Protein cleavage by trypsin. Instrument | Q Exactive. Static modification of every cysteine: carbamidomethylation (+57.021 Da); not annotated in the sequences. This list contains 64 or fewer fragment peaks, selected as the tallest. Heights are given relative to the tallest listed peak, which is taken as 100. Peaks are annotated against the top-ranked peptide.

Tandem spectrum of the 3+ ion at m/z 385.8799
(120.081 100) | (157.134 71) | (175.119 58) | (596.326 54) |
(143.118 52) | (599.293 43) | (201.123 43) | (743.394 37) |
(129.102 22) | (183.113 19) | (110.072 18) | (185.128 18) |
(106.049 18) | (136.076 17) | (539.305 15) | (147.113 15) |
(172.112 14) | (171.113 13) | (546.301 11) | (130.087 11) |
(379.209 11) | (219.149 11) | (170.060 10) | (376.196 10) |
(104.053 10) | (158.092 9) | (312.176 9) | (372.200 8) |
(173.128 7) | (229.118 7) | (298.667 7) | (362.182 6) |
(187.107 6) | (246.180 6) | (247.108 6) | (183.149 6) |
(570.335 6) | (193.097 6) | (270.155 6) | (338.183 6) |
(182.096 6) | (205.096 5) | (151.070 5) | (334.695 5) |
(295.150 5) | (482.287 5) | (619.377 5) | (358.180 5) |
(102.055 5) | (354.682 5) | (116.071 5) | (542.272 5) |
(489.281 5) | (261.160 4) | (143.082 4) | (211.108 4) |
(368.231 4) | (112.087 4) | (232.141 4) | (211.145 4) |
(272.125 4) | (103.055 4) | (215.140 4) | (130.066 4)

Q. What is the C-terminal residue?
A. R (arginine).

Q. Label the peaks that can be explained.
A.
175.12	y1
312.18	y2
482.29	y4
539.31	y5
270.16	y5++
596.33	y6
298.67	y6++
743.39	y7
372.20	y7++
185.13	b2
158.09	y1-NH3
295.15	y2-NH3
157.13	a2
143.12	int. GI-CO
171.11	int. GI
201.12	int. EV-CO
205.10	int. FG
211.11	int. EV-H2O
229.12	int. EV
102.06	imm E
110.07	imm H
112.09	imm R-NH3
120.08	imm F

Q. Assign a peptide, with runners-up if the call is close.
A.
- AIEVFGGGIHR 99%